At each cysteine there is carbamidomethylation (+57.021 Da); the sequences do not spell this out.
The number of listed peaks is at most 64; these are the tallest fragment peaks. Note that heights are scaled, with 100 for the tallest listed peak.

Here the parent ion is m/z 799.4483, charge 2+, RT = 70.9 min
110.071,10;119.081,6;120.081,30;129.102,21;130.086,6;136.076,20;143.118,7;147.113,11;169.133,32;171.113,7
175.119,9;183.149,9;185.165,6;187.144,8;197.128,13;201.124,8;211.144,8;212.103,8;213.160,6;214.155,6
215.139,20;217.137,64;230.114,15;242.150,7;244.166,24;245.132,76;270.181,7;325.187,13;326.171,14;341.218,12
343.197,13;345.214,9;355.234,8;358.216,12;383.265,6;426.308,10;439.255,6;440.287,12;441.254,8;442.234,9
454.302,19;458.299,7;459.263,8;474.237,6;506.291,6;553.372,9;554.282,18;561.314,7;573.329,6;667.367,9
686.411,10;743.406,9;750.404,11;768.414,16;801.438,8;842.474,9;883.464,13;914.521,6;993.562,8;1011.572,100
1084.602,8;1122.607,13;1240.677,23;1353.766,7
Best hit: LMITQPLDLDLTPK
ID confidence: high
Molecular formula: C72H124N16O22S
Theoretical neutral mass: 1596.8797 Da
Precursor mass error: +1.5 ppm
Bonds covered: 12 of 13
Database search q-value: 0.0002
Measured neutral mass: 1596.882 Da
Order not shown by the fragments: L1-M2
Identified fragments: y1-H2O at 129.102, y1-NH3 at 130.086, y1 at 147.113, internal PL-CO at 183.149, internal IT-CO at 187.144, internal IT-H2O at 197.128, internal PL at 211.144, internal TQ-H2O at 212.103, internal IT at 215.139, a2 at 217.137, internal TQ at 230.114, y2 at 244.166, b2 at 245.132, internal ITQ-H2O at 325.187, internal PLD at 326.171, internal ITQ at 343.197, y3 at 345.214, b3 at 358.216, internal PLDL at 439.255, y4-H2O at 440.287, b4-H2O at 441.254, y4 at 458.299, b4 at 459.263, internal MITQ at 474.237, y9^2+ at 506.291, internal PLDLD at 554.282, y10-H2O^2+ at 561.314, y5 at 573.329, internal PLDLDL at 667.367, y6 at 686.411, y7 at 801.438, y8 at 914.521, y9-H2O at 993.562, y9 at 1011.572, y11 at 1240.677, y12 at 1353.766

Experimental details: Proteins were proteolysed with trypsin. Setup: Orbitrap Exploris 480, HCD.